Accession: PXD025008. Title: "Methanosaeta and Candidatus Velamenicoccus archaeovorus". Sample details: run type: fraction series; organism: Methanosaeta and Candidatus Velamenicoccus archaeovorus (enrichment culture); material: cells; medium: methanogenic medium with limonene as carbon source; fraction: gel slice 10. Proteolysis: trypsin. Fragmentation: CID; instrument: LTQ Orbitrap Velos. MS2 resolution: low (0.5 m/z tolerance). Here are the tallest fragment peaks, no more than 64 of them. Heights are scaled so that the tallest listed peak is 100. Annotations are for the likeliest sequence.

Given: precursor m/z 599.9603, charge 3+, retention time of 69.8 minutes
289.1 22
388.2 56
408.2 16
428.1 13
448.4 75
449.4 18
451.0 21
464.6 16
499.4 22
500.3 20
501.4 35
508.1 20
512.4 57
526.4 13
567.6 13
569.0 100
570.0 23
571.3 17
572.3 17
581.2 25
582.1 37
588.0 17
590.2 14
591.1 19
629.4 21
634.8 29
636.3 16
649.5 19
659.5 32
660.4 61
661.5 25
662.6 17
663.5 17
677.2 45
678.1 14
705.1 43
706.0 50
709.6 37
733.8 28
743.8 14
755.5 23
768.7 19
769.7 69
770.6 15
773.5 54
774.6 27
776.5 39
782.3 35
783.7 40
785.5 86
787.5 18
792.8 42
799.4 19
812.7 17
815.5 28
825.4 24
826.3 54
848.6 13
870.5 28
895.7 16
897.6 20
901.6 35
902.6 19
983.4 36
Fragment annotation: 289.1 is y_2+, 388.2 is y_3+, 408.2 is y_7++, 501.4 is y_4+, 582.1 is y_10++, 629.4 is y_5+, 636.3 is b_5+, 649.5 is b_11++, 706.0 is b_12++, 755.5 is b_13++, 785.5 is y_13++, 799.4 is b_6+, 812.7 is b_14++, 815.5 is y_7+, 870.5 is b_7+, 983.4 is b_8+
Assignment: DIDEYYAIGEQIVNR
ID confidence: 0.99
Chemical formula: C79H120N20O28 | Calculated mass: 1796.8581 Da | Explained intensity: 26% | Bonds covered: 10 of 14 | Precursor neutral mass: 1796.859 Da | Order taken from the database: D1-I2, D3-Y5, G9-E10